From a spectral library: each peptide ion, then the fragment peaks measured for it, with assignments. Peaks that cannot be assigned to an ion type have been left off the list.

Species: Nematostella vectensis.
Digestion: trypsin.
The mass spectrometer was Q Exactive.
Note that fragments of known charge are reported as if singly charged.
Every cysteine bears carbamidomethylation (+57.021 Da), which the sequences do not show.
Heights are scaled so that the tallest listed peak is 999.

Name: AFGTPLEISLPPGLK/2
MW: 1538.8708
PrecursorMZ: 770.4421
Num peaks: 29
120.081 612 imm. F
129.102 363 y1-H2O
130.086 79 y1-NH3
131.082 55 internal GT-CO
143.118 81 internal GL-CO
147.113 120 y1
159.076 104 internal GT
171.113 95 internal GL
173.128 64 internal IS-CO
183.149 241 internal PL-CO
191.118 378 a2
199.107 49 internal TP
201.124 122 internal IS
211.144 144 internal PL
215.139 102 internal LE-CO
219.113 358 b2
243.132 90 internal LE
276.134 139 b3
340.186 186 internal PLE
359.171 61 b4-H2O
377.183 90 b4
414.272 70 y4
453.271 76 internal PLEI
511.324 999 y5
711.443 245 y7
824.526 169 y8
953.568 249 y9
1066.648 80 y10
1163.704 723 y11
Confidence: confident, 99%